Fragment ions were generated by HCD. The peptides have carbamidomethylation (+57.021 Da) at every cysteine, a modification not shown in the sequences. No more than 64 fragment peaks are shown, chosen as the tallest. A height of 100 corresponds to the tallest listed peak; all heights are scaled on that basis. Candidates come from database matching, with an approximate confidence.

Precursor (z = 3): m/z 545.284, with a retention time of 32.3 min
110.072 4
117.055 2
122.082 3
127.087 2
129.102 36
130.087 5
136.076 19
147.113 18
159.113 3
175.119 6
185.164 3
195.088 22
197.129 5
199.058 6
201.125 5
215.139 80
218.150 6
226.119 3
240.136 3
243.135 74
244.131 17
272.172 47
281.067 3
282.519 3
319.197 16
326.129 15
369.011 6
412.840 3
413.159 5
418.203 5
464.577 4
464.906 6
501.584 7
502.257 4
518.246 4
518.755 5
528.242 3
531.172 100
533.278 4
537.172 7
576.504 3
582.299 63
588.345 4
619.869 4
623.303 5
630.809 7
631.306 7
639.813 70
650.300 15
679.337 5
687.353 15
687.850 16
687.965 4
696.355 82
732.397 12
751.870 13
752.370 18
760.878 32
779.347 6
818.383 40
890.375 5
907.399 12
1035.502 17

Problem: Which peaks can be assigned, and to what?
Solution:
m/z 129.102: y1-H2O
m/z 130.087: y1-NH3
m/z 147.113: y1
m/z 201.125: y2-NH3
m/z 215.139: a2
m/z 218.150: y2
m/z 243.135: b2
m/z 244.131: internal N[Deamidated]K
m/z 319.197: y3
m/z 518.246: y9(2+)
m/z 582.299: y10(2+)
m/z 630.809: y11-H2O(2+)
m/z 631.306: y11-NH3(2+)
m/z 639.813: y11(2+)
m/z 650.300: y6
m/z 687.353: y12-H2O(2+)
m/z 687.850: y12-NH3(2+)
m/z 696.355: y12(2+)
m/z 751.870: y13-H2O(2+)
m/z 752.370: y13-NH3(2+)
m/z 760.878: y13(2+)
m/z 779.347: y7
m/z 890.375: y8-NH3
m/z 907.399: y8
m/z 1035.502: y9

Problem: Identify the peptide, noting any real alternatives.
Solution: LELN[Deamidated]KKQESEDTAK
ID confidence: 99%

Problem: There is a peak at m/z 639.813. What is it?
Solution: m/z 639.813 is assigned as y11(2+), that is, the last 11 residues (NKKQESEDTAK), charge 2+.

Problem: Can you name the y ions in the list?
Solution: y1, y2, y3, y6, y7, y8, y9, y10, y11, y12 and y13.

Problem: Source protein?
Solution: Tyrosine-protein phosphatase non-receptor type 6 (PTPN6, P29350), residues 228 to 241.

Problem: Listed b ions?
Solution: b2.